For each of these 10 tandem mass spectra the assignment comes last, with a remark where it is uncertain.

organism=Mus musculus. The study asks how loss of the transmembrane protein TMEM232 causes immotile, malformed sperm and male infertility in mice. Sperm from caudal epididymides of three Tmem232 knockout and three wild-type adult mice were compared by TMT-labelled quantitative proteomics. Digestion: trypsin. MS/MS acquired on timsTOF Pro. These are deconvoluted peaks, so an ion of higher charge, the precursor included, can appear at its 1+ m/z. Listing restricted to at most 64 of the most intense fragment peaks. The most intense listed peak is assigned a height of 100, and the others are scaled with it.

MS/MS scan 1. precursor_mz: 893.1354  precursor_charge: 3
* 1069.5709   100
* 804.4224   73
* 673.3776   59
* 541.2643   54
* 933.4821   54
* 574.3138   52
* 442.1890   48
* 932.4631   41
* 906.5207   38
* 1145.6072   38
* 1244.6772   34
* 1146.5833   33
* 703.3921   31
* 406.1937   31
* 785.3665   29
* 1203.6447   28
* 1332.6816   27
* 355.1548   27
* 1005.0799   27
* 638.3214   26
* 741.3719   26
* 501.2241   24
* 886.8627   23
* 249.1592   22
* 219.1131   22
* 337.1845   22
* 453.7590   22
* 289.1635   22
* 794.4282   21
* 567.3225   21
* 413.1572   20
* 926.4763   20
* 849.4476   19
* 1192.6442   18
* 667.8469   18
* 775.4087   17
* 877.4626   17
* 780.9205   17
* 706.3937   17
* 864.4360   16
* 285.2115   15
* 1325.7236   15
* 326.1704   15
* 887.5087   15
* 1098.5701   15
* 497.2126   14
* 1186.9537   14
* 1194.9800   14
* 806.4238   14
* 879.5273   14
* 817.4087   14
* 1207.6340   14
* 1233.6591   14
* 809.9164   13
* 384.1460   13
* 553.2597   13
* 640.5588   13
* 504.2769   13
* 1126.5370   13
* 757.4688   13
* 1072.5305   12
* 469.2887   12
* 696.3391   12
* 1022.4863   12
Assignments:
| m/z | ion |
|---|---|
| 289.1635 | y2 +NR |
| 574.3138 | y4 +WV |
| 673.3776 | y5 +V |
| 804.4224 | y6 +M |
| 1203.6447 | y10 |
| 1332.6816 | y11 +E |
| 567.3225 | b5 |
| 906.5207 | b8 +PEI |
| 453.7590 | b8 2+ |
| 1069.5709 | b9 +Y |
| 1145.6072 | b19 2+ |
| 219.1131 | b4-NH3 2+ |
| 775.4087 | b7-H2O |
Interpretation: RAEPLPEIYYIEGTLQMVWVNR
Posterior probability: 0.90
Lower-ranked matches: nothing close

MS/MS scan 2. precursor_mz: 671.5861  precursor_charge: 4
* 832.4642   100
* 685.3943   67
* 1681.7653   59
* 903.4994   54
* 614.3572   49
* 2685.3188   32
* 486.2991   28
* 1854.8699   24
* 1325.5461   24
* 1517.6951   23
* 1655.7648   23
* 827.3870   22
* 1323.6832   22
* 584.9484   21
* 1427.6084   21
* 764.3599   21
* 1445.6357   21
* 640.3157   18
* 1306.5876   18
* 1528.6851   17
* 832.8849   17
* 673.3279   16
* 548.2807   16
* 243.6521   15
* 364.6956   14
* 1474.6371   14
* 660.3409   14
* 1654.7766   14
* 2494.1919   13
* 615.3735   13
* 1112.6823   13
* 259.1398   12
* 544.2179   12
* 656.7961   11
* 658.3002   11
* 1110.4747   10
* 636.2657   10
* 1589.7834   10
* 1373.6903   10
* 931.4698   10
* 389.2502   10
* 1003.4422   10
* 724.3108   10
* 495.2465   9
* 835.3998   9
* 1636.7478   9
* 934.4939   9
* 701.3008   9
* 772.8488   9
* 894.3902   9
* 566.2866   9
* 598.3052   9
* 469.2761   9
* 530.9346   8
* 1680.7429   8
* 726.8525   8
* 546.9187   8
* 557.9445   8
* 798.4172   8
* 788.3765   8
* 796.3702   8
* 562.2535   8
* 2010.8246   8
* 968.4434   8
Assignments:
| m/z | ion |
|---|---|
| 389.2502 | y3 +ITR |
| 486.2991 | y4 +P |
| 243.6521 | y4 2+ |
| 614.3572 | y6 +GA |
| 685.3943 | y7 +A |
| 832.4642 | y8 +F |
| 903.4994 | y9 +A |
| 1110.4747 | b9 |
| 1445.6357 | b12 +PHT |
| 772.8488 | b13 2+ +V |
| 1681.7653 | b14 +H |
| 259.1398 | y2-NH3 |
| 469.2761 | y4-NH3 |
| 1427.6084 | b12-H2O |
Interpretation: C[+57.0215]TYRPVM[+15.9949]EGPHTVHVAFAGAPITR
Posterior probability: 0.90
Lower-ranked matches: nothing close

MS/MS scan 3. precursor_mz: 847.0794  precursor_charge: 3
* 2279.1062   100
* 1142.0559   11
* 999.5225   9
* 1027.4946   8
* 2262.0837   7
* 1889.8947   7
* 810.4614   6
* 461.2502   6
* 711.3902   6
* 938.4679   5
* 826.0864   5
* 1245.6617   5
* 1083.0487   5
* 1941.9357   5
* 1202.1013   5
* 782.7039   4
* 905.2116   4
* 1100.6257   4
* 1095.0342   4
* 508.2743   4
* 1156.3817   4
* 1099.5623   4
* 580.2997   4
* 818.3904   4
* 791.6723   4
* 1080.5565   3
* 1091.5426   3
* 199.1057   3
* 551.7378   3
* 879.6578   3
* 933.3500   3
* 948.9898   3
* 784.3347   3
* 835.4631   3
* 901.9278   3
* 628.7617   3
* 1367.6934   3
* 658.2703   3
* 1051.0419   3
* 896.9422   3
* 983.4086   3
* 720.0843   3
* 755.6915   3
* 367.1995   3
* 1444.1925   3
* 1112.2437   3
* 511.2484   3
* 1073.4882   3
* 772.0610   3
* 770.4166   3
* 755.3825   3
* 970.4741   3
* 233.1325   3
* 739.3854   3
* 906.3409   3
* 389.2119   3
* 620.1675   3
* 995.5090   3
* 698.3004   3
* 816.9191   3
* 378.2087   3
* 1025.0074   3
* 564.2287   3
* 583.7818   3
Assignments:
| m/z | ion |
|---|---|
| 461.2502 | y4 |
| 711.3902 | y6 +LH |
| 810.4614 | y7 +V |
| 1367.6934 | y13 |
| 896.9422 | y16 2+ +QC[+57.0215]H |
| 970.4741 | y17 2+ +F |
| 1091.5426 | y19 2+ +EL |
| 2279.1062 | y20 +P |
| 1941.9357 | b17 |
| 2262.0837 | y20-NH3 |
| 233.1325 | a2 |
Interpretation: M[+15.9949]LPELFQC[+57.0215]HGSADNLVLHAWGK
Posterior probability: 0.90
Lower-ranked matches: nothing close

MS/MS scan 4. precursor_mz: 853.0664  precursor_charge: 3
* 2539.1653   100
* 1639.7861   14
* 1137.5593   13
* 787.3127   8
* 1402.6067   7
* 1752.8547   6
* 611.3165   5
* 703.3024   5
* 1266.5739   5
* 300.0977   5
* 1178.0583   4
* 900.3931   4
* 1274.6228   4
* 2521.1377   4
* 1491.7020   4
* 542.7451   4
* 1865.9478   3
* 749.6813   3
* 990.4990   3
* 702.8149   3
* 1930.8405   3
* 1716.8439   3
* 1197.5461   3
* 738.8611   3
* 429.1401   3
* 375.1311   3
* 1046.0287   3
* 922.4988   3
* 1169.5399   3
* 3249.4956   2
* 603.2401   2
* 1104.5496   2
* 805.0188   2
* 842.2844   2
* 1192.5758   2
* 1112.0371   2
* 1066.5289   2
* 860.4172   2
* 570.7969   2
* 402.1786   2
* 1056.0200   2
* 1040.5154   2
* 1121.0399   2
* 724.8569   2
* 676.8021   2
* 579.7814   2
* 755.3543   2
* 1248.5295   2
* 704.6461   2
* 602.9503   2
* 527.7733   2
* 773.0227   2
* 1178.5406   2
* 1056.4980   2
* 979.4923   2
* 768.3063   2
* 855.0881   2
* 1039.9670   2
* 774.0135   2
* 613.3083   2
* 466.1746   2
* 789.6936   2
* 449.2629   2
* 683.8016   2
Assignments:
| m/z | ion |
|---|---|
| 611.3165 | y5 |
| 1040.5154 | y9 |
| 1137.5593 | y10 +P |
| 1274.6228 | y11 +H |
| 1639.7861 | y14 +TTY |
| 1752.8547 | y15 +L |
| 1865.9478 | y16 +I |
| 990.4990 | y17 2+ +N |
| 1056.0200 | y18 2+ +M |
| 1178.0583 | y20 2+ +DE |
| 1112.0371 | y19-NH3 2+ |
| 1169.5399 | y20-NH3 2+ |
| 300.0977 | b2-H2O |
| 429.1401 | b3-H2O |
| 787.3127 | b6-H2O |
| 900.3931 | b7-H2O |
| 1402.6067 | b11-H2O |
| 1197.5461 | b20-NH3 2+ |
| 375.1311 | int. EMN |
| 402.1786 | int. TYH |
Interpretation: W[+15.9949]DEMNILTTYHPADKDYGLMK
Posterior probability: 0.95
Lower-ranked matches: nothing close

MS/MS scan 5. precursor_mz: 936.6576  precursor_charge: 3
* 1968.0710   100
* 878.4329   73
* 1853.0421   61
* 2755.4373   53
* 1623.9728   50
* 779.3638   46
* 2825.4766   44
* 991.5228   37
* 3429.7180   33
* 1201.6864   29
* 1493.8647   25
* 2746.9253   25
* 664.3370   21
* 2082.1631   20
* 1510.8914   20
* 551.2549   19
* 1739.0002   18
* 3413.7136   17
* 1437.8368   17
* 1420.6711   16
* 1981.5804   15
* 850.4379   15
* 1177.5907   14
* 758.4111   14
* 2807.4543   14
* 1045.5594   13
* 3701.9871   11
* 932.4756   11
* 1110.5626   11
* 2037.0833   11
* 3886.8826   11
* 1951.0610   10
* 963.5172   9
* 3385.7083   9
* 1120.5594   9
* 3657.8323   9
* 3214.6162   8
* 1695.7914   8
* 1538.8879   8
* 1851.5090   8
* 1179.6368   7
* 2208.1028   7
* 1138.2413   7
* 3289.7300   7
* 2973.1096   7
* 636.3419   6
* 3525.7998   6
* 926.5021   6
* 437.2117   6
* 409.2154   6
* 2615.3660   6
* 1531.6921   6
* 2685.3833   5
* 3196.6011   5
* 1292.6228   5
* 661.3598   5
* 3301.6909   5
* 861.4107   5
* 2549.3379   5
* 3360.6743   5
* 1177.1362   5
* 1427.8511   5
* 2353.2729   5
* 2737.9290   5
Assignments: no ion series assigned
Interpretation: unidentified

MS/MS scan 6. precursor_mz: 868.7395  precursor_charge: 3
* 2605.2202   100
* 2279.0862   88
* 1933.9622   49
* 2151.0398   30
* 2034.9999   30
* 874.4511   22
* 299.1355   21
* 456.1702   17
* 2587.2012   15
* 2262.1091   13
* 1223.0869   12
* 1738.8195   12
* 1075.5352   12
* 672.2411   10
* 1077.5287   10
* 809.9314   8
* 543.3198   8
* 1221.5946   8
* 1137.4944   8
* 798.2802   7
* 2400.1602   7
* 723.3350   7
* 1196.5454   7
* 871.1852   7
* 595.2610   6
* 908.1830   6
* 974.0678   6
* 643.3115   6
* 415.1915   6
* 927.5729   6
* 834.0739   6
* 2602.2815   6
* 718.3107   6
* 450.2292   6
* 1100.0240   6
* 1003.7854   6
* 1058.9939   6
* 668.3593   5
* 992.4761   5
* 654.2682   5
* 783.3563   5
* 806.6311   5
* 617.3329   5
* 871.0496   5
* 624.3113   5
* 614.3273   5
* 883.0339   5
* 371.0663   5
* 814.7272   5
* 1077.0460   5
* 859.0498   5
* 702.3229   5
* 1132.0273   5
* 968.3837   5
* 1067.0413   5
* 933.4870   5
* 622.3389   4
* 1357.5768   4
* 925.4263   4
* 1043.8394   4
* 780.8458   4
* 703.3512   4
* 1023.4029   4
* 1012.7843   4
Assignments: no ion series assigned
Interpretation: unidentified

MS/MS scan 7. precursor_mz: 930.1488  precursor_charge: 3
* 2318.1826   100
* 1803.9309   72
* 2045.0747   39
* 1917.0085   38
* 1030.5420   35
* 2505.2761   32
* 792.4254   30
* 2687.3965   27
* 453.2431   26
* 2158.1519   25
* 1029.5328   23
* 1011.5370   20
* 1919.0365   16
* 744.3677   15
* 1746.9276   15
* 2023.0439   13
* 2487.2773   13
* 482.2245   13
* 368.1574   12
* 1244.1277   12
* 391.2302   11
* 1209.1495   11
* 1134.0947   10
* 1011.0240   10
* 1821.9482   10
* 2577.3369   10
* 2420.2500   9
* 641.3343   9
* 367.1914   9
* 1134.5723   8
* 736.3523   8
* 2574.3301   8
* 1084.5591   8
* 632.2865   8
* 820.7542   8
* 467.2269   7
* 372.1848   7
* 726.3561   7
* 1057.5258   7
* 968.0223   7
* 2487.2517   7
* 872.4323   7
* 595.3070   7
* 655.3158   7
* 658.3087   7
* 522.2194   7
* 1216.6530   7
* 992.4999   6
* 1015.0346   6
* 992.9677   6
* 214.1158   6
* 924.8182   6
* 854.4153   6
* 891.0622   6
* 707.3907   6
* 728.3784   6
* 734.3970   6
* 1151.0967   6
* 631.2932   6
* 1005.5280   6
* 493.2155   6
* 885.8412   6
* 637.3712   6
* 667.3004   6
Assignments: no ion series assigned
Interpretation: unknown

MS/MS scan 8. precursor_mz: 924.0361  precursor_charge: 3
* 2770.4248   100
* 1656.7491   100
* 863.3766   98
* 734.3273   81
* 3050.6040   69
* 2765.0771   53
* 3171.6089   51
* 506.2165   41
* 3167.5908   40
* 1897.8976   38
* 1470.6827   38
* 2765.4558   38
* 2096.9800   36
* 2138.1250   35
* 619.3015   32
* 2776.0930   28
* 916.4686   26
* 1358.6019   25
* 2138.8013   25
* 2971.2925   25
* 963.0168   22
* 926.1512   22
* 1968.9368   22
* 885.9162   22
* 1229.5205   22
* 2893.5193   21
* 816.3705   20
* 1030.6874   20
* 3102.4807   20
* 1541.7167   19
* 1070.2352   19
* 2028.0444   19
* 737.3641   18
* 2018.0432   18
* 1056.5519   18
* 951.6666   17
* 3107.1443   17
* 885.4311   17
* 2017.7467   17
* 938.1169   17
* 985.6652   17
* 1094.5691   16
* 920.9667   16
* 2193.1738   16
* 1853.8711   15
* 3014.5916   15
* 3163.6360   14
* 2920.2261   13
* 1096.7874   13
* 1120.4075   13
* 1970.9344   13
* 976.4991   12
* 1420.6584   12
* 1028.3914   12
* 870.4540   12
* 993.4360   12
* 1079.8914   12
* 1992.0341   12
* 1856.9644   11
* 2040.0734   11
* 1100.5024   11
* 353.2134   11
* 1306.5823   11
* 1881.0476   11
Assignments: no ion series assigned
Interpretation: not identified

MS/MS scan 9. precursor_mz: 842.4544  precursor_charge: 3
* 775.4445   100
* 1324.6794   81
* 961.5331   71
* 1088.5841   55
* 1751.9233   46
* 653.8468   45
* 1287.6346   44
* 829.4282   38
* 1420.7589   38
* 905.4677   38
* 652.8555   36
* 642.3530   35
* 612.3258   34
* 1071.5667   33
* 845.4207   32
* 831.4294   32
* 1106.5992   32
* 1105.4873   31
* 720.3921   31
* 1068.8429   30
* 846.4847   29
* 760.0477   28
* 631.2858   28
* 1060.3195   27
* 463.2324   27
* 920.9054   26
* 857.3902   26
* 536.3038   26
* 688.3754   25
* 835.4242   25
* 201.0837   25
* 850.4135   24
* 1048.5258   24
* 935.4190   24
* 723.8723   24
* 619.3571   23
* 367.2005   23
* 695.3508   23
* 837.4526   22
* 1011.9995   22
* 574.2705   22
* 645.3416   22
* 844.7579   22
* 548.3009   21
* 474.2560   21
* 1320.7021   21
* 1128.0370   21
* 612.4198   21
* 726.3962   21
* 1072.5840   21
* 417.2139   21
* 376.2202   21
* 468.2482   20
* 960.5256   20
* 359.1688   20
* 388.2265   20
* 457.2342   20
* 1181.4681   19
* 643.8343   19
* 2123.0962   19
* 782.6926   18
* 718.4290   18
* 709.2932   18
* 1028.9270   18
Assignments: no ion series assigned
Interpretation: not identified

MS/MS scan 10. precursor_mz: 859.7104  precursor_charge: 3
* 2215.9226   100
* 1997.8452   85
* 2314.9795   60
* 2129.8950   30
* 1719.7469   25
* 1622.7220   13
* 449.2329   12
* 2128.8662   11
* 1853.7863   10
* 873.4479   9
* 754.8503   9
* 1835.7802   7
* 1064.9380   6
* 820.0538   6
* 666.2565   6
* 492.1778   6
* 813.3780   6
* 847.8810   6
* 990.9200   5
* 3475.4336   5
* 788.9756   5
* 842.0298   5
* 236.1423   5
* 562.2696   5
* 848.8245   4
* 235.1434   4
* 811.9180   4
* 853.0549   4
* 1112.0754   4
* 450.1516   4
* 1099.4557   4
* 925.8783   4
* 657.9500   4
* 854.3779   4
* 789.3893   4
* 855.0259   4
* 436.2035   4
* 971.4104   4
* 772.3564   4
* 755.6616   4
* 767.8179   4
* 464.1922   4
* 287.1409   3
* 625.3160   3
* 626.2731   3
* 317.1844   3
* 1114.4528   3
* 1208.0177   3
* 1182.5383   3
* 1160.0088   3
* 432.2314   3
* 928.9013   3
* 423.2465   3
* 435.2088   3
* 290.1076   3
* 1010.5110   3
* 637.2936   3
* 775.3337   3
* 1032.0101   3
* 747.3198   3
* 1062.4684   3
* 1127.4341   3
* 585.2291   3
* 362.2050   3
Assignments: no ion series assigned
Interpretation: no confident match